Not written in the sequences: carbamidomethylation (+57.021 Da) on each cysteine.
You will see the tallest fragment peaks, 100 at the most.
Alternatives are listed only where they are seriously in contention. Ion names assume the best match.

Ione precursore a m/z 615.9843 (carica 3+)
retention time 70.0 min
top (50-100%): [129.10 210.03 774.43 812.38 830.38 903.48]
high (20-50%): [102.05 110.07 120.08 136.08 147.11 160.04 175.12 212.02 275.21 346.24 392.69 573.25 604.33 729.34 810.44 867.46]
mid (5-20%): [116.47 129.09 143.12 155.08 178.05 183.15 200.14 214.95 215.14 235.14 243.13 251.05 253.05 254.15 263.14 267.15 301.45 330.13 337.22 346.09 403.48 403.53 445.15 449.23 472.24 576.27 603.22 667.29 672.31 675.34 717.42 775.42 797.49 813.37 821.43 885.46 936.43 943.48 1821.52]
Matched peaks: 147.11 -> y1 +K, 275.21 -> y2 +K, 346.24 -> y3 +A, 604.33 -> y5 +EE, 717.42 -> y6 +L, 774.43 -> y7 +G, 903.48 -> y8 +E, 573.25 -> b5, 672.31 -> b6 +V, 729.34 -> b7 +G, 830.38 -> b8 +T, 943.48 -> b9 +I, 472.24 -> b9²⁺, 129.10 -> y1-H2O, 885.46 -> y8-H2O, 812.38 -> b8-H2O, 813.37 -> b8-NH3, 330.13 -> int VDD, 346.09 -> int DDD, 445.15 -> int VDDD, 102.05 -> imm. E
First choice: KVDDDVGTIEGLEEAKK
Estimated confidence: almost certain
Share of listed intensity explained: 48%
Backbone bonds with an ion: 11 of 16
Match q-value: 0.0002
Precursor neutral mass: 1844.931 Da
Residues whose order the peaks leave open: K1-D5

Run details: Origin (species): Sus scrofa domesticus. The digesting enzyme was trypsin. MS2 spectra: HCD, acquired on Q Exactive HF.